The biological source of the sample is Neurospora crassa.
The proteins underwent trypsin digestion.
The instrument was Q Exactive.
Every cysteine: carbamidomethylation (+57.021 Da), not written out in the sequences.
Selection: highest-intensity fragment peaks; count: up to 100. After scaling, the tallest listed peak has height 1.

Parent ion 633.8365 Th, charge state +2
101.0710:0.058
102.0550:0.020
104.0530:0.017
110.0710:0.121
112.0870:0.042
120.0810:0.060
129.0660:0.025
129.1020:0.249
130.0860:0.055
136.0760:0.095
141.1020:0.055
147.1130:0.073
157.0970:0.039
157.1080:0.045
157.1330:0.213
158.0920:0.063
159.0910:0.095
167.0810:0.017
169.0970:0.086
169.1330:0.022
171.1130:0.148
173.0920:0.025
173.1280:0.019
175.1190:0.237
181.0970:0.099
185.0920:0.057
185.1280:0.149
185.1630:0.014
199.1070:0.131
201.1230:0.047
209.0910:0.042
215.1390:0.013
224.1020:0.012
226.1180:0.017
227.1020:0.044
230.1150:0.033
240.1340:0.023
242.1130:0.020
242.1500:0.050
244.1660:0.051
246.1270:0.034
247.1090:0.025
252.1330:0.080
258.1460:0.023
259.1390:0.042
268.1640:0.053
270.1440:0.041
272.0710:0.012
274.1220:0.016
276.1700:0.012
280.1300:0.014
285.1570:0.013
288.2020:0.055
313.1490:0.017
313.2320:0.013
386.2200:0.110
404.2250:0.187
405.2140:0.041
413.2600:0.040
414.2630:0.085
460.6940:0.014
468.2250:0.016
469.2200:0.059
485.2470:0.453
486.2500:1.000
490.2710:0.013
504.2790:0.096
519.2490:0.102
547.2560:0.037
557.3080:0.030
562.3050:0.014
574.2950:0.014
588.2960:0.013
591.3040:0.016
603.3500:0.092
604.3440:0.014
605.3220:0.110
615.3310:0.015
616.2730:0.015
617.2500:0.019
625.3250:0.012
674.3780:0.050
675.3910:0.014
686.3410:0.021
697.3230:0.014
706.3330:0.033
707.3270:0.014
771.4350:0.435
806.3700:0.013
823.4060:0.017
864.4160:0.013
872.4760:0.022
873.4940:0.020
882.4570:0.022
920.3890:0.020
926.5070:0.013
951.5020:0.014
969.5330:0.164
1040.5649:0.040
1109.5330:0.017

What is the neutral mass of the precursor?
It comes to 1265.658 Da, via (m/z − 1.00728) × 2.

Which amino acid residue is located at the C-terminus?
R (arginine).

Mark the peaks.
175.1190: y1 +R; 405.2140: y3 +TE; 504.2790: y4 +V; 603.3500: y5 +V; 674.3780: y6 +A; 771.4350: y7 +P; 386.2200: y7²⁺; 872.4760: y8 +T; 969.5330: y9 +P; 1040.5649: y10 +A; 227.1020: b2 +EP; 157.1080: y1-H2O; 158.0920: y1-NH3; 209.0910: b2-H2O; 280.1300: b3-H2O; 102.0550: a1; 199.1070: a2; 270.1440: a3; 625.3250: parent-NH3²⁺; 268.1640: int(PAV); 112.0870: immonium R-NH3

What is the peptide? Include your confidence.
EPAPTPAVVTER
ID confidence: 0.99

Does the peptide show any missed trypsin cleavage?
Missed sites: 0.

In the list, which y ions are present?
y1, y3, y4, y5, y6, y7, y8, y9 and y10.

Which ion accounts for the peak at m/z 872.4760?
m/z 872.4760 corresponds to y8, i.e. the last 8 residues (TPAVVTER), charge 1+.

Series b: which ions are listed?
b2.